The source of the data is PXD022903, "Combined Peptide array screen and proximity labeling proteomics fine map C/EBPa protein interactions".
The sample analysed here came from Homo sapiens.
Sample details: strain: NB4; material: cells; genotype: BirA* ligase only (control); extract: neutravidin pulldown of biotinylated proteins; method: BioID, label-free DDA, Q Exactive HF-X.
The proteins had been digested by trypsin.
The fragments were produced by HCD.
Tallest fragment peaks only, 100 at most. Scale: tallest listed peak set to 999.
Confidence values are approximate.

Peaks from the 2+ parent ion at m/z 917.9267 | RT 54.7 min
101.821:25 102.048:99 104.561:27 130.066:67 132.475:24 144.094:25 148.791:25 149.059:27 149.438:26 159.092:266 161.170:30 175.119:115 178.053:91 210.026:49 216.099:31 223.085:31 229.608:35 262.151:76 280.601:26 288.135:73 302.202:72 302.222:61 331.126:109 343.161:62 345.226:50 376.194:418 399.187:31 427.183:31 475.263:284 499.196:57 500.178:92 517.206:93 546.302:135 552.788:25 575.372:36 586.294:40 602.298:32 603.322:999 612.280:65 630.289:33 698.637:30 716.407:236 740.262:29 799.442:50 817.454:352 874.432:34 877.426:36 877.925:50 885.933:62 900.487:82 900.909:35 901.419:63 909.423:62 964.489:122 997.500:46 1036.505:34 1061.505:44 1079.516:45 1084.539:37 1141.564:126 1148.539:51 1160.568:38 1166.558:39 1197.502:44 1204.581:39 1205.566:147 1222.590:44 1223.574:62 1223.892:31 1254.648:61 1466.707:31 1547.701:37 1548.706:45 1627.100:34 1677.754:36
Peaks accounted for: 175.119 (y1), 262.151 (y2), 376.194 (y3), 475.263 (y4), 546.302 (y5), 603.322 (y6), 716.407 (y7), 817.454 (y8), 964.489 (y9), 1061.505 (y10), 1148.539 (y11), 1205.566 (y12), 1547.701 (y15), 288.135 (b2), 517.206 (b4), 630.289 (b5), 586.294 (y6-17), 799.442 (y8-18), 900.487 (y9-64), 1084.539 (y11-64), 1141.564 (y12-64), 1254.648 (y13-64), 499.196 (b4-18), 500.178 (b4-17), 612.280 (b5-18), 602.298 (a5), 216.099 (int(TN)), 331.126 (int(TND)), 343.161 (int(NDL)), 159.092 (immonium W), 1548.706 (y15+i)
Ranking: {"WTNDLGSN[-17.0265]M[+15.9949]TIGAVNSR": "75%"}
Measured neutral mass: 1833.839 Da